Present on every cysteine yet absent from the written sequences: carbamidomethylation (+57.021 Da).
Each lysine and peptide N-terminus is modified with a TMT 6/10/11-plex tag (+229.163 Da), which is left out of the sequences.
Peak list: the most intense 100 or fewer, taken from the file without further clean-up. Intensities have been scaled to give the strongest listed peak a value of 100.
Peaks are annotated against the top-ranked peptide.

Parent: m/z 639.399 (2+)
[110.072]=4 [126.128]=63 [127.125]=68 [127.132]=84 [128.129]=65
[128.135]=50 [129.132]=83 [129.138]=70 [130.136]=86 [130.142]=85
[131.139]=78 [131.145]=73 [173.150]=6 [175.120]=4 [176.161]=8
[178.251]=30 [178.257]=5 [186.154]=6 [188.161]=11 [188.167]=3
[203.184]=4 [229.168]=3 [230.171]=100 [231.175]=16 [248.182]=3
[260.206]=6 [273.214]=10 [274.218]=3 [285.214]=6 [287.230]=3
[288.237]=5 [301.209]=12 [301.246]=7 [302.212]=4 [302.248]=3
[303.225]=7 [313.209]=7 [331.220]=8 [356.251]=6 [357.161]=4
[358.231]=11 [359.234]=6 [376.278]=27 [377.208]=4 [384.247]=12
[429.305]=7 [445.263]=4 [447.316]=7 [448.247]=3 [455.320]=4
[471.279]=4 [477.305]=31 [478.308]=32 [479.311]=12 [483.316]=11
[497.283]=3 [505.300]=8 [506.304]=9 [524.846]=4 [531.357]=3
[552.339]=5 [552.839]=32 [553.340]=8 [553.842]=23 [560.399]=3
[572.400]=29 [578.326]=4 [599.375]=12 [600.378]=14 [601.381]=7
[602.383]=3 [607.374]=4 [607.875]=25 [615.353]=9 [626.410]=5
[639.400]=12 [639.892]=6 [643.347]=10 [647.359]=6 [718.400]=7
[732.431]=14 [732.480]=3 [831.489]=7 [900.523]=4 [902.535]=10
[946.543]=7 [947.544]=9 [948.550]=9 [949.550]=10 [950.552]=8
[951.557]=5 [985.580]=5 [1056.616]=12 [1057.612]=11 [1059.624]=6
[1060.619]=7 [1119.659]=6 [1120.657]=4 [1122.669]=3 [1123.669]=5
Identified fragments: y1 +K at 376.278 | y2 +A at 447.316 | y3 +L at 560.399 | y5 +TA at 732.480 | b1 +T at 331.220 | b2 +N at 445.263 | b4 +TT at 647.359 | b5 +A at 718.400 | b6 +L at 831.489 | y2-H2O at 429.305 | y5-NH3 2+ at 358.231 | a1 at 303.225 | prec 2+ at 639.400 | whole tag at 230.171 | reporter at 126.128 | reporter at 127.125 | reporter at 127.132 | reporter at 128.129 | reporter at 128.135 | reporter at 129.132 | reporter at 129.138 | reporter at 130.136 | reporter at 130.142 | reporter at 131.139 | reporter at 131.145 | whole tag isotope at 231.175
First choice: TNTTALAK (confidence 90%)
Chemical formula: C50[13C]8H102N12[15N]2O17
Matched intensity: 62%
Bond coverage: 7 of 7
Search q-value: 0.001
Protein: ABC transporter related (Dhaf_3642, B8FQX2)
Protein's organism: Desulfitobacterium hafniense
Residues whose order the peaks leave open: none

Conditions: Sample source (organism): Desulfitobacterium hafniense DCB-2. Sample conditions: strain: DCB-2; material: cells; extract: OFF-Gel peptide fraction; fraction: 12. Protein cleavage by trypsin. MS2 spectra: HCD, acquired on Orbitrap Fusion Lumos.